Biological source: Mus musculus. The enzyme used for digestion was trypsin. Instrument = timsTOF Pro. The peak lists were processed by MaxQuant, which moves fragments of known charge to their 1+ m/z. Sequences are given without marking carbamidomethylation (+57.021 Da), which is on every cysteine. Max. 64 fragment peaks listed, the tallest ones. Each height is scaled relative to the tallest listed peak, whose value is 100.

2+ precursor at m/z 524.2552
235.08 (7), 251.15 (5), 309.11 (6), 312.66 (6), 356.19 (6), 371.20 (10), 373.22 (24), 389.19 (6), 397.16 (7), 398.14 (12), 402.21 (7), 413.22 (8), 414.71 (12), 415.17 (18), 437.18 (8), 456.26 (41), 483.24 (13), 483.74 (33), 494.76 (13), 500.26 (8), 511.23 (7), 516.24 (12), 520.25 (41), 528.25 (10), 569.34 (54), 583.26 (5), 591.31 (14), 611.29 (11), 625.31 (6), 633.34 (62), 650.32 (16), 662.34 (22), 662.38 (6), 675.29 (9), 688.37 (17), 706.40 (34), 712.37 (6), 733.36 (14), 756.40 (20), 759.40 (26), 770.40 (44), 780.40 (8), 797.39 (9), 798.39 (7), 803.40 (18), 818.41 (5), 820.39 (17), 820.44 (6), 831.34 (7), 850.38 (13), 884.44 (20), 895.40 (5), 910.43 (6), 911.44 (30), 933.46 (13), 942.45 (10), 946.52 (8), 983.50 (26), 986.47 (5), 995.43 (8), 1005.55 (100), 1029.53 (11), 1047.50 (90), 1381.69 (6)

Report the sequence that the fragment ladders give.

A neutral mass of 1046.496 Da follows from the precursor at m/z 524.2552 with charge 2+.

From a start of water plus a proton (19.018), the y ions read from the C-terminal end:
y? 373.22: +354.20 = residues left unassigned
y? 520.25: +147.03 = M(+15.99)
y? 633.34: +113.09 = L/I
y? 770.40: +137.06 = H
y? 884.44: +114.04 = N
MH+ - last y ion: 163.06 = Y

In the b series, reading runs from the N-terminus and begins at a proton (1.007):
b? 415.17: +414.16 = residues left unassigned
b? 528.25: +113.08 = L/I
b? 675.29: +147.04 = M(+15.99)
What remains between the final b ion and the whole peptide (MH+, less water)? 354.20 = residues left unassigned

So far the sequence reads YNHLM[Oxidation][gap 354.20], with masses in place of the unread parts. Leu and Ile weigh the same, so both are written L.

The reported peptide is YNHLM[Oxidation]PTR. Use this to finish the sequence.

PTR accounts for the 354.20 gap (calc. 354.202).
Total: 1046.497 Da calculated, 1046.496 Da from the precursor.

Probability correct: 99%
Annotated peaks: y3-NH3+ (356.19), y3+ (373.22), b3-H2O+ (397.16), b3-NH3+ (398.14), b3+ (415.17), y4-CH4SO+ (456.26), a4+ (500.26), b4-NH3+ (511.23), y4+ (520.25), b4+ (528.25), y5-CH4SO+ (569.34), b5-CH4SO+ (611.29), y5+ (633.34), b5+ (675.29), y6-CH4SO+ (706.40), y6+ (770.40), y7-CH4SO+ (820.44), y7+ (884.44), parent+ (1047.50)